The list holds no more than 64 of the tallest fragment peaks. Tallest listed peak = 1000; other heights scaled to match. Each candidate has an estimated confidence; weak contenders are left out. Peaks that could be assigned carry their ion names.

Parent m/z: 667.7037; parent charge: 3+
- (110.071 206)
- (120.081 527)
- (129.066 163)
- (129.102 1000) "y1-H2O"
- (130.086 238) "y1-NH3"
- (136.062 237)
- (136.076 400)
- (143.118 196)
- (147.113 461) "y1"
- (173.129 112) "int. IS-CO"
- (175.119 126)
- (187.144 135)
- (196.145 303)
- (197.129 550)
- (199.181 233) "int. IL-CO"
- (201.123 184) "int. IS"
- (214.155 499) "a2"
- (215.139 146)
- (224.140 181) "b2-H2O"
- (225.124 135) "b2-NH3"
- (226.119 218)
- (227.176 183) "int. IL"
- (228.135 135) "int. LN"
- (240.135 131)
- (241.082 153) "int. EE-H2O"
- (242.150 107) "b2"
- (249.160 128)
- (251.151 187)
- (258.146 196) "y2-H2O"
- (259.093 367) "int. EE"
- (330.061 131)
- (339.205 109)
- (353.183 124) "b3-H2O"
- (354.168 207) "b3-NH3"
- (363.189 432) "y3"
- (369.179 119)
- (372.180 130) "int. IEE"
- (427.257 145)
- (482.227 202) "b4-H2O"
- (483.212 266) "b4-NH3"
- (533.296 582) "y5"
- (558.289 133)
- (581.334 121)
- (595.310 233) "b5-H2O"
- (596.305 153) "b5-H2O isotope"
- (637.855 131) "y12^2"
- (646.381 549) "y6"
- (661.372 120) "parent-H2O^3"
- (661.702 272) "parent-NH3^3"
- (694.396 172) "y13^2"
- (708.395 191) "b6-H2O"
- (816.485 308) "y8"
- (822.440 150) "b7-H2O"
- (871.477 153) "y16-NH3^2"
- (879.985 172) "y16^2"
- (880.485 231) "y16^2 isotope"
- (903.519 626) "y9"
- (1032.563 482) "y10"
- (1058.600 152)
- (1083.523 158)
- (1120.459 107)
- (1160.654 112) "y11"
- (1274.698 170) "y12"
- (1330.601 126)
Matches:
- QIEEILNKESGILGISEK as its M+1 isotope (0.90)
PTMs: none; Elemental formula: C87H150N22O31; Calculated mass: 1999.0837 Da; Neutral mass: 2000.089 Da (M+1 peak); Stretches of unproven order: Q1-I2, E3-I5, G11-I12, G14-I15, S16-E17

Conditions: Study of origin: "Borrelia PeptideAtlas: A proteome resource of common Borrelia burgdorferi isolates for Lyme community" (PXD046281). Organism(s): Borreliella burgdorferi. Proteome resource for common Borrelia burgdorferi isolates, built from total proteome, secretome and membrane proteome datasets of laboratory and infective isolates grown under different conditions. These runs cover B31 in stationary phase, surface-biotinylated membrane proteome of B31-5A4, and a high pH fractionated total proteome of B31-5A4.